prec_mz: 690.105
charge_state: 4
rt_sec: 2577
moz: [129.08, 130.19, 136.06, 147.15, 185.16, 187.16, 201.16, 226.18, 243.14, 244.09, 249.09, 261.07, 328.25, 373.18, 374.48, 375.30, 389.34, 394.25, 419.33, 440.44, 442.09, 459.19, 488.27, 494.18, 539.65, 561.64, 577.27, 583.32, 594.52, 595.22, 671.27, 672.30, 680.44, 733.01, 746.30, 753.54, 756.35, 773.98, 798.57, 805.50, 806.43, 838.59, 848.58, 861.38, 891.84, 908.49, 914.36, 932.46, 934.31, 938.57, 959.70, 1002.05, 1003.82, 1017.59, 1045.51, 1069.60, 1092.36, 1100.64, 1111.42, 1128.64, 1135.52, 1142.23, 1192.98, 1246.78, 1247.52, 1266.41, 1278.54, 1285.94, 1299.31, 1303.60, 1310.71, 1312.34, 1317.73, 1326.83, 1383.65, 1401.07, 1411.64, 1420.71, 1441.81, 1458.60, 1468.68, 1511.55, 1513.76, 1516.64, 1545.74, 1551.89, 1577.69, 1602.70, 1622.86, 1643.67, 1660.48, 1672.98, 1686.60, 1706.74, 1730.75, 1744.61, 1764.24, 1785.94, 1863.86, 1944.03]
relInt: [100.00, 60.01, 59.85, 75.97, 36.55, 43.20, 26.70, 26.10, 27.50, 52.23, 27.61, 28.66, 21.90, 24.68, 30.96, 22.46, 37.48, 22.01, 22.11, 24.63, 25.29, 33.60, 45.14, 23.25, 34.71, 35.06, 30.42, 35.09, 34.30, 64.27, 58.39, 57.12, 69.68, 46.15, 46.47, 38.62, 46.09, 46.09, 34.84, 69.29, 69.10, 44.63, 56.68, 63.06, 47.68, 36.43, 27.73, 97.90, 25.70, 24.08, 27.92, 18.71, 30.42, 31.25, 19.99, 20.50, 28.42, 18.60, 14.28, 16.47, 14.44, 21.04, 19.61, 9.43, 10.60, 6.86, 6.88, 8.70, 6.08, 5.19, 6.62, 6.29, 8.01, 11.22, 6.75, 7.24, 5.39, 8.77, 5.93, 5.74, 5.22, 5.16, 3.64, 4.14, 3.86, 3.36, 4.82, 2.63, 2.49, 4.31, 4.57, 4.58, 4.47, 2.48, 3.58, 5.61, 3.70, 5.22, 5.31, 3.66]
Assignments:
mz,ion
147.15,y1
261.07,y2
488.27,y4
746.30,y6
861.38,y7
932.46,y8
1045.51,y9
1317.73,y12
201.16,b2
595.22,b5
805.50,b7
1017.59,b9
671.27,b12++
1135.52,b21++
1192.98,b22++
129.08,y1-H2O
243.14,y2-H2O
914.36,y8-H2O
1326.83,y24-H2O++
577.27,b5-H2O
394.25,b7-H2O++
1128.64,b10-NH3 or y10-H2O
Assignment: SLQHEPLPDKPVVNGTLADEENLNK (very high)
PTMs: none | Elemental formula: C119H193N33O42 | Calculated mass: 2756.3981 Da | Share of listed intensity explained: 34% | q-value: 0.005

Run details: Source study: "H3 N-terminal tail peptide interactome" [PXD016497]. The sample was obtained from Xenopus laevis. Cleavage enzyme: trypsin. These are HCD spectra acquired on Orbitrap Fusion. Fragments were measured at unit resolution, so match them within 0.5 m/z.